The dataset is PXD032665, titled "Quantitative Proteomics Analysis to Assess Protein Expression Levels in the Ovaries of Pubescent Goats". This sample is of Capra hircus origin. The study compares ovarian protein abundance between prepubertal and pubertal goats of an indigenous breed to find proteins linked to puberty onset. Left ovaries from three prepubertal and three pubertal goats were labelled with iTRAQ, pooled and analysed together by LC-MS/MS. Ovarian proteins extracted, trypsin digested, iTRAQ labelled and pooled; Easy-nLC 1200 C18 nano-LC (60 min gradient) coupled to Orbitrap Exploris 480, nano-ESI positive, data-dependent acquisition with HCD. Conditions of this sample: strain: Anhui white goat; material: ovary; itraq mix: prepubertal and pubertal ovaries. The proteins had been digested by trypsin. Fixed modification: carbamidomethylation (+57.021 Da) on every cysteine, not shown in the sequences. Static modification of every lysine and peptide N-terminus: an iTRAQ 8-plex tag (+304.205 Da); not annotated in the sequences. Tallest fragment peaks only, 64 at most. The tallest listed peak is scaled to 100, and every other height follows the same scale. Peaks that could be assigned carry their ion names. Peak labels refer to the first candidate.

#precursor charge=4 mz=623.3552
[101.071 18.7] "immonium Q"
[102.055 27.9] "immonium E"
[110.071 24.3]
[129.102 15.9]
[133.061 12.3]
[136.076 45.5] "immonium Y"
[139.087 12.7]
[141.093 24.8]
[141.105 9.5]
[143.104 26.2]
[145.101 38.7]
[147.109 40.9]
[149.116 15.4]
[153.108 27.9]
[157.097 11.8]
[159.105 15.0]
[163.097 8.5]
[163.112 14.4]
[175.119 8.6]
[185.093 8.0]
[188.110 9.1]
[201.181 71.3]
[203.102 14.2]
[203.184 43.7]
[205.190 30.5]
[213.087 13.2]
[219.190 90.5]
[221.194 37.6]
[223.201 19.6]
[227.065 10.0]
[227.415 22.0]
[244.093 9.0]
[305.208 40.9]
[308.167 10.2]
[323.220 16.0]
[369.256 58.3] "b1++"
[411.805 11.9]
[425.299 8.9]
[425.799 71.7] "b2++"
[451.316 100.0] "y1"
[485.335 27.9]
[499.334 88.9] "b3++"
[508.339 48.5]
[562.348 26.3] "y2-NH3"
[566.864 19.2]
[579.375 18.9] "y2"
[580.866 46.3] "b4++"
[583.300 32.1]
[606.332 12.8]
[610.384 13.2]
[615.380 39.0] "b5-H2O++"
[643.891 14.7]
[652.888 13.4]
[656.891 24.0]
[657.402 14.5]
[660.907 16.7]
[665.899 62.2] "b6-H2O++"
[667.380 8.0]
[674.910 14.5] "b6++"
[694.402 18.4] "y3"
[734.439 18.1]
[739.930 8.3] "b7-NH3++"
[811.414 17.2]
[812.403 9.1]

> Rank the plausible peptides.
KLFYSTFATEDQK
ID confidence: 99%

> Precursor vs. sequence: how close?
The theoretical m/z is 623.3556, which gives an error of -0.7 ppm.